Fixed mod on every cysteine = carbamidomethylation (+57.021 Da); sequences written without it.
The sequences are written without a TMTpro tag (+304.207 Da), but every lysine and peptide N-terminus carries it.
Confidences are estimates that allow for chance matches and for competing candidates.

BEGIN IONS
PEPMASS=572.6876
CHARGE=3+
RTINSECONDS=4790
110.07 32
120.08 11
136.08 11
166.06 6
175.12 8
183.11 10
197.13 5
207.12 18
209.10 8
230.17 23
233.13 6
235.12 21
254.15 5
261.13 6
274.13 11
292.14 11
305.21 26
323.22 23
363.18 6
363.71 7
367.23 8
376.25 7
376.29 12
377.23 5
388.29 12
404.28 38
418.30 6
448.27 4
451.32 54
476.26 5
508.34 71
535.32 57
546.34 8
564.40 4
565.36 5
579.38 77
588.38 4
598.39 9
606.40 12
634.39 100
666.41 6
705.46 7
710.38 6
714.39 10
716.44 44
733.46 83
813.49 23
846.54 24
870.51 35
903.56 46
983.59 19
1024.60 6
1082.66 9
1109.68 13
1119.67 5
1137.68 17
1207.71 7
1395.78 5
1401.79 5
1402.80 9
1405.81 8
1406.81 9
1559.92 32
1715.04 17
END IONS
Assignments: 451.32 (y1+ +K); 508.34 (y2+ +G); 579.38 (y3+ +A); 716.44 (y4+ +H); 813.49 (y5+ +P); 870.51 (y6+ +G); 983.59 (y7+ +L); 1082.66 (y8+ +V); 404.28 (b1+ +V); 535.32 (b2+ +M); 634.39 (b3+ +V); 733.46 (b4+ +V); 846.54 (b5+ +L); 903.56 (b6+ +G); 1137.68 (b8+ +PH); 1119.67 (b8-H2O+); 376.29 (a1+); 606.40 (a3+); 705.46 (a4+); 1109.68 (a8+); 207.12 (PH-CO internal); 209.10 (HA internal); 235.12 (PH internal); 292.14 (GPH internal); 363.18 (GPHA internal); 367.23 (VLGP internal); 110.07 (H immonium); 305.21 (whole tag)
Peptide: VMVVLGPHAGK
Probability: 0.99
Formula: C66[13C]14H136N16[15N]4O18S; Calculated monoisotopic mass: 1715.0413 Da; Precursor mass error: -0.2 ppm; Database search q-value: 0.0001; Neutral mass: 1715.041 Da; Residues the ladder does not order: none

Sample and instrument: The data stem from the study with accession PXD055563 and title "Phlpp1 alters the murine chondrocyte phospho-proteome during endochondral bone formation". Organism(s): Mus musculus. Experimental condition: material: chondrocytes; extract: total protein (unenriched); fraction: 12. Protein cleavage by trypsin. The mass spectrometer was Orbitrap Fusion Lumos.